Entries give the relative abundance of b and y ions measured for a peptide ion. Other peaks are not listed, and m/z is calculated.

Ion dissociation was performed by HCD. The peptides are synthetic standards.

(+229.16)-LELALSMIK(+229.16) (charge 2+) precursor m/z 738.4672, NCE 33
```text
343.254 | 680 b_1
376.276 | 980 y_1
472.297 | 1000 b_2
489.360 | 430 y_2
585.381 | 670 b_3
620.400 | 340 y_3
656.418 | 900 b_4
707.432 | 950 y_4
769.502 | 710 b_5
820.516 | 580 y_5
856.534 | 340 b_6
891.553 | 560 y_6
987.575 | 190 b_7
1004.638 | 380 y_7
1100.659 | 270 b_8
1133.680 | 380 y_8
```

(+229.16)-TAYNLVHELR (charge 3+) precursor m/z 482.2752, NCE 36
```text
175.119 | 210 y_1
277.656 | 360 y_4^2
288.203 | 350 y_2
327.190 | 50 y_5^2
331.218 | 70 b_1
402.255 | 440 b_2
417.246 | 230 y_3
554.305 | 800 y_4
565.318 | 470 b_3
653.373 | 300 y_5
679.361 | 1000 b_4
766.457 | 70 y_6
792.445 | 290 b_5
880.500 | 40 y_7
891.514 | 70 b_6
```

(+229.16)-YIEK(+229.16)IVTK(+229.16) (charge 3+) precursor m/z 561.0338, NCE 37
```text
376.276 | 830 y_1
393.234 | 740 b_1
477.323 | 910 y_2
496.813 | 690 b_4^2
506.318 | 330 b_2
523.871 | 650 y_5^2
553.355 | 770 b_5^2
576.392 | 830 y_3
588.392 | 500 y_6^2
602.889 | 730 b_6^2
635.360 | 440 b_3
644.934 | 1000 y_7^2
653.413 | 270 b_7^2
992.618 | 50 b_4
1105.702 | 80 b_5
1204.771 | 60 b_6
```

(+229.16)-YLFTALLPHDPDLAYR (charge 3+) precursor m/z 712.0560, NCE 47
```text
175.119 | 390 y_1
338.182 | 80 y_2
393.234 | 660 b_1
409.219 | 70 y_3
493.738 | 20 y_8^2
506.318 | 770 b_2
522.303 | 790 y_4
637.330 | 60 y_5
653.386 | 540 b_3
734.383 | 1000 y_6
754.434 | 700 b_4
825.471 | 490 b_5
849.410 | 60 y_7
938.555 | 120 b_6
986.469 | 20 y_8
1051.639 | 10 b_7
1083.522 | 40 y_9
```

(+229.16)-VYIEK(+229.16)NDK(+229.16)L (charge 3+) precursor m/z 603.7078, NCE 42
```text
329.239 | 870 b_1
489.360 | 1000 y_2
492.302 | 590 b_2
538.347 | 220 y_5^2
546.347 | 90 b_5^2
602.869 | 160 y_6^2
603.368 | 390 b_6^2
604.387 | 720 y_3
605.386 | 260 b_3
659.411 | 160 y_7^2
660.882 | 590 b_7^2
718.430 | 240 y_4
734.429 | 260 b_4
740.942 | 460 y_8^2
1075.688 | 30 y_5
1204.730 | 60 y_6
1480.878 | 50 y_8
```

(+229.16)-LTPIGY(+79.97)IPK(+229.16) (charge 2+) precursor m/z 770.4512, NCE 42
```text
343.254 | 550 b_1
376.276 | 170 y_1
444.302 | 430 b_2
473.328 | 1000 y_2
541.355 | 10 b_3
586.413 | 90 y_3
654.439 | 80 b_4
711.460 | 110 b_5
829.442 | 20 y_4
886.464 | 90 y_5
954.490 | 80 b_6
999.548 | 20 y_6
1067.574 | 30 b_7
1096.600 | 60 y_7
```

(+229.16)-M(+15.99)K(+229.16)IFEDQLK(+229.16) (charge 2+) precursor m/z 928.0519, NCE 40
```text
376.276 | 990 y_1
377.206 | 50 b_1
489.360 | 350 y_2
617.418 | 1000 y_3
619.846 | 30 b_6^2
683.876 | 10 b_7^2
732.445 | 310 y_4
734.464 | 60 b_2
739.953 | 140 y_8^2
847.548 | 30 b_3
861.488 | 180 y_5
994.616 | 10 b_4
1008.556 | 350 y_6
1121.640 | 210 y_7
1123.659 | 10 b_5
1238.686 | 40 b_6
1366.744 | 20 b_7
1478.898 | 110 y_8
```

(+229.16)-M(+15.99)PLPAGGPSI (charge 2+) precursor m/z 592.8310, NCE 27
```text
132.102 | 20 y_1
219.134 | 50 y_2
316.187 | 610 y_3
373.208 | 130 y_4
377.206 | 100 b_1
430.230 | 130 y_5
501.267 | 10 y_6
587.342 | 550 b_3
598.320 | 240 y_7
755.432 | 410 b_5
808.456 | 20 y_9
812.454 | 320 b_6
869.475 | 1000 b_7
1053.560 | 40 b_9
```

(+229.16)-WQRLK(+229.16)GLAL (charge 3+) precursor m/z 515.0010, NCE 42
```text
132.102 | 857 y_1
203.139 | 714 y_2
350.708 | 428 b_3^2
407.250 | 48 b_4^2
416.250 | 1000 b_1
544.308 | 619 b_2
564.377 | 381 y_8^2
585.879 | 48 b_5^2
614.390 | 381 b_6^2
670.932 | 143 b_7^2
700.409 | 95 b_3
730.502 | 381 y_5
813.493 | 286 b_4
843.586 | 238 y_6
```

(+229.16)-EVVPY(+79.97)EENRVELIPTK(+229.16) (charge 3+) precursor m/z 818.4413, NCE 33
```text
287.692 | 50 y_3^2
359.213 | 270 b_1
376.276 | 200 y_1
458.281 | 450 b_2
477.323 | 40 y_2
557.350 | 790 b_3
574.376 | 1000 y_3
592.882 | 70 y_8^2
649.903 | 520 y_9^2
687.460 | 100 y_4
713.334 | 340 b_9^2
714.425 | 160 y_10^2
762.868 | 160 b_10^2
800.544 | 170 y_5
827.390 | 360 b_11^2
883.932 | 220 b_12^2
897.432 | 30 b_5
929.587 | 130 y_6
940.474 | 450 b_13^2
948.987 | 660 y_13^2
998.521 | 330 y_14^2
1026.475 | 70 b_6
1028.655 | 120 y_7
1048.056 | 140 y_15^2
1155.517 | 120 b_7
```

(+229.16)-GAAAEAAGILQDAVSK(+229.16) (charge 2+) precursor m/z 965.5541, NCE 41
```text
287.192 | 350 b_1
358.229 | 630 b_2
376.276 | 440 y_1
429.266 | 770 b_3
463.308 | 750 y_2
500.303 | 600 b_4
562.376 | 210 y_3
629.346 | 1000 b_5
633.413 | 500 y_4
700.383 | 620 b_6
748.440 | 150 y_5
771.420 | 390 b_7
828.441 | 760 b_8
876.499 | 90 y_6
941.525 | 280 b_9
989.583 | 110 y_7
1054.609 | 90 b_10
1102.667 | 20 y_8
1159.688 | 60 y_9
1182.668 | 30 b_11
1230.725 | 30 y_10
1297.695 | 110 b_12
1301.763 | 30 y_11
1368.732 | 30 b_13
1430.805 | 10 y_12
1467.800 | 10 b_14
1501.842 | 10 y_13
```

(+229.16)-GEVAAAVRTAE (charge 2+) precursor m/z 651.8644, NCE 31
```text
148.060 | 140 y_1
219.098 | 120 y_2
287.192 | 180 b_1
320.145 | 120 y_3
416.234 | 590 b_2
492.295 | 1000 b_8^2
515.303 | 270 b_3
542.819 | 370 b_9^2
578.338 | 720 b_10^2
586.340 | 310 b_4
646.352 | 220 y_6
657.377 | 450 b_5
717.389 | 200 y_7
728.414 | 610 b_6
788.426 | 350 y_8
827.482 | 250 b_7
887.495 | 360 y_9
1016.537 | 140 y_10
```